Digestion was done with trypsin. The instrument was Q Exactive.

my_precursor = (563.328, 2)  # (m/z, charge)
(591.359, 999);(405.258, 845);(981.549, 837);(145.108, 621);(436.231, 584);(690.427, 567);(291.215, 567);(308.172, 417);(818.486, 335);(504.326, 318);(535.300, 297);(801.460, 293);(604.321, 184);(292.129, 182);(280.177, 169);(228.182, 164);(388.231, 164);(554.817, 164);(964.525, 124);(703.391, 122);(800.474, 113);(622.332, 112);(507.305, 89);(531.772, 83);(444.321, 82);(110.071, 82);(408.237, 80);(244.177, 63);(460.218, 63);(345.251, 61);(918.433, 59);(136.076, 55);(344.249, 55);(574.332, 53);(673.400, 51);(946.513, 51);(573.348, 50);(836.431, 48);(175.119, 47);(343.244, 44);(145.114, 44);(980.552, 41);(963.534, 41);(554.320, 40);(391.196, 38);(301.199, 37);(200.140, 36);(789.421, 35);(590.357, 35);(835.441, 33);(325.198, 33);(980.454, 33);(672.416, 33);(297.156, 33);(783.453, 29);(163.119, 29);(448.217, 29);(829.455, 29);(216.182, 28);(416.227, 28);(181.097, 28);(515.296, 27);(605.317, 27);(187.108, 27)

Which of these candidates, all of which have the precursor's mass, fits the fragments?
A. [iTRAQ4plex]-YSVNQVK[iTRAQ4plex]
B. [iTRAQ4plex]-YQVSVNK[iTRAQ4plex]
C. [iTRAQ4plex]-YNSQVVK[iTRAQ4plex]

B, namely [iTRAQ4plex]-YQVSVNK[iTRAQ4plex]. Number of matched b and y ions: 4 for A, 11 for B and 4 for C.

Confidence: 0.99
Explained peaks:
Imm-Y	136.076
cleaved tag	145.108
internal VS	187.108
a1	280.177
y1	291.215
b1	308.172
y2-NH3	388.231
y2	405.258
a2	408.237
b2	436.231
y3	504.326
a3	507.305
b3	535.300
parent-H2O++	554.320
parent-NH3++	554.817
y4-H2O	573.348
y4-NH3	574.332
y4	591.359
b4-H2O	604.321
b4	622.332
y5-H2O	672.416
y5-NH3	673.400
y5	690.427
b5-H2O	703.391
y6-H2O	800.474
y6-NH3	801.460
y6	818.486
b6	835.441